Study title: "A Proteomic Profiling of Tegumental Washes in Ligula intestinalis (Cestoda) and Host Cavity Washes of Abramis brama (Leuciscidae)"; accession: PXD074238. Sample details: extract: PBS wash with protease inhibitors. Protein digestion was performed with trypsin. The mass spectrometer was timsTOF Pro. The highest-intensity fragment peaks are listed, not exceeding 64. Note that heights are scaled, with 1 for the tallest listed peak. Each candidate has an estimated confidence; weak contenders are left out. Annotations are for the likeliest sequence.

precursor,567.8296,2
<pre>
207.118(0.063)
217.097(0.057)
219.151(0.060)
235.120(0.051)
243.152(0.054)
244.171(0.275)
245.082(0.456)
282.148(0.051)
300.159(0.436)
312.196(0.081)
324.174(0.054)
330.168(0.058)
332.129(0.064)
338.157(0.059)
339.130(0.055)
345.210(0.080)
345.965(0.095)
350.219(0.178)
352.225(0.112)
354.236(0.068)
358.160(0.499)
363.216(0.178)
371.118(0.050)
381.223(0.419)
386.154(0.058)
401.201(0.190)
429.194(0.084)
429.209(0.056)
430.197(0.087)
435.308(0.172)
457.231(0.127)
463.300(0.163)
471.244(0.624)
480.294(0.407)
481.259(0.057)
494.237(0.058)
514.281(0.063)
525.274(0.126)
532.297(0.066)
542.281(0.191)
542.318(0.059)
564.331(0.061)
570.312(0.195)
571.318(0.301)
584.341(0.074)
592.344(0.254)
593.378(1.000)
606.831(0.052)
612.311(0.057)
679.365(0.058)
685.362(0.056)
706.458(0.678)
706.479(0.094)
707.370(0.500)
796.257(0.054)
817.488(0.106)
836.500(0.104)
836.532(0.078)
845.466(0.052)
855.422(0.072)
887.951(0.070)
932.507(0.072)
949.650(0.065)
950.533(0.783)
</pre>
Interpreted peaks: 381.22 [y3 +HPK]; 480.29 [y4 +V]; 593.38 [y5 +I]; 706.46 [y6 +I]; 950.53 [y8 +DE]; 300.16 [b3 +AID]; 429.19 [b4 +E]; 542.28 [b5 +I]; 363.22 [y3-H2O]; 817.49 [y7-H2O]; 932.51 [y8-H2O]; 282.15 [b3-H2O]; 401.20 [a4]; 350.22 [internal IVH]; 358.16 [internal IDE]; 463.30 [internal IIVH]; 471.24 [internal IDEI]
Peptide: AIDEIIVHPK
How sure: 0.99
Other candidates: nothing close
Mods: none
Elemental formula: C52H87N13O15
Precursor error: +0.2 ppm
Intensity explained: 55%
Bond coverage: 6 of 9
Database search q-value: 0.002
Observed mass: 1133.645 Da
Residues whose order the peaks leave open: A1-I2, H8-K10